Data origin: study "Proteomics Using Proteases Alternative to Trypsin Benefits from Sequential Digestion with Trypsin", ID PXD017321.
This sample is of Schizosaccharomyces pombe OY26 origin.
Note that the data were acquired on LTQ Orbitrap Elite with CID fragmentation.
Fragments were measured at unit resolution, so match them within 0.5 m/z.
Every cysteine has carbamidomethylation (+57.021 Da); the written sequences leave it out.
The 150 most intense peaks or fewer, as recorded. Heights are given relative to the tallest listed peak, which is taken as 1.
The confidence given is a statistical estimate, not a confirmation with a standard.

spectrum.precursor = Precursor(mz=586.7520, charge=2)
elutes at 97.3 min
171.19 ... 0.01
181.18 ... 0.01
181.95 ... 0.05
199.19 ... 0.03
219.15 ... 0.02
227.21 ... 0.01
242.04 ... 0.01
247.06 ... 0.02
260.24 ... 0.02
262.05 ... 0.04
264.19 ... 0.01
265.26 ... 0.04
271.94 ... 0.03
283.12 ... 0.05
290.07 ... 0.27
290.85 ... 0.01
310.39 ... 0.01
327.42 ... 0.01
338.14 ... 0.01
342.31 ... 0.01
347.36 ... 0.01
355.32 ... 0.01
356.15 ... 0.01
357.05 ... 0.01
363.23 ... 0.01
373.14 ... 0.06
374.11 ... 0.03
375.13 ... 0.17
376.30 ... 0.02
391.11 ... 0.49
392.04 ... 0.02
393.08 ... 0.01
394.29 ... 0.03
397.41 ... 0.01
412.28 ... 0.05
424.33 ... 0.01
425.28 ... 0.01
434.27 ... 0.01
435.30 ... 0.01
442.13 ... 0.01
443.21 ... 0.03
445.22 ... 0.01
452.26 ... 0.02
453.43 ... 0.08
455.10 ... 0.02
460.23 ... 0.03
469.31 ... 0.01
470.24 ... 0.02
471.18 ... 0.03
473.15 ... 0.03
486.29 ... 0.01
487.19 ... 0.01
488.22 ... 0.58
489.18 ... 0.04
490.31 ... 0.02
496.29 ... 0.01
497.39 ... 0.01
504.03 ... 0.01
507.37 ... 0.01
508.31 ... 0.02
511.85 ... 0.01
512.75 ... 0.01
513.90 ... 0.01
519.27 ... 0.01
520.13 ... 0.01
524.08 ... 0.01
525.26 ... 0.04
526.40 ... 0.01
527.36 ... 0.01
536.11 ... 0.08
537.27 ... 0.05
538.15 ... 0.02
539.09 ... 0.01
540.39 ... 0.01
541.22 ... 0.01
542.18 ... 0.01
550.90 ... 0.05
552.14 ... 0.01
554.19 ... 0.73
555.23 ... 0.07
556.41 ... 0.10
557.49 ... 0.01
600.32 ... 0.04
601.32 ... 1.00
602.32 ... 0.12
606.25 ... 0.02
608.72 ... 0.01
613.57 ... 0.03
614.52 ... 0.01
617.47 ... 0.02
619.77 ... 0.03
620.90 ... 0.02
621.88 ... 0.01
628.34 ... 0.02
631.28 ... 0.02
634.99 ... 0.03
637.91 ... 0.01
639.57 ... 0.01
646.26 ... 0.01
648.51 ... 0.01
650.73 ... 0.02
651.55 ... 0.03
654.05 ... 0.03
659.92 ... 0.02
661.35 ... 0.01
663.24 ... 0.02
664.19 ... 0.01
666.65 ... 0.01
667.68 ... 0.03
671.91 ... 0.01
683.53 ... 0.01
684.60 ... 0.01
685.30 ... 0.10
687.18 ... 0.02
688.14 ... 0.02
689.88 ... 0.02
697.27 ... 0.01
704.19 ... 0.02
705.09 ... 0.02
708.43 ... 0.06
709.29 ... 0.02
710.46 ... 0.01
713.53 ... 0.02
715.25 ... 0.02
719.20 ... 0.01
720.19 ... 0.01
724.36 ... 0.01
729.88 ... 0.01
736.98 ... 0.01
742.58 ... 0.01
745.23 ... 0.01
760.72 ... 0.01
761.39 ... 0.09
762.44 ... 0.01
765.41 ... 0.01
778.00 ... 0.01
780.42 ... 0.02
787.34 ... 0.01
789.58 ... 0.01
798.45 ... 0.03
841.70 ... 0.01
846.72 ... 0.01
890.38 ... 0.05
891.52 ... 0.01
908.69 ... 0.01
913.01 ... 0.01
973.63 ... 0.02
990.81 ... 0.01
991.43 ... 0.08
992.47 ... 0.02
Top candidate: DMQLICETY (secure)
Modified residues: only the fixed ones; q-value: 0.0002; From protein: 6-phosphogluconate dehydrogenase, decarboxylating (SPBC660.16, P78812); Protein's organism: Schizosaccharomyces pombe; Order taken from the database: D1-Q3
Ions assigned:
- 181.95: y1
- 283.12: y2
- 375.13: b3
- 376.30: b3 M+1
- 412.28: y3
- 460.23: a4
- 471.18: b4-NH3
- 488.22: b4
- 489.18: b4 M+1
- 554.19: y4-H2O
- 555.23: y4-H2O M+1
- 601.32: b5
- 602.32: b5 M+1
- 685.30: y5
- 761.39: b6
- 762.44: b6 M+1
- 780.42: y6-H2O
- 798.45: y6
- 890.38: b7
- 891.52: b7 M+1
- 991.43: b8
- 992.47: b8 M+1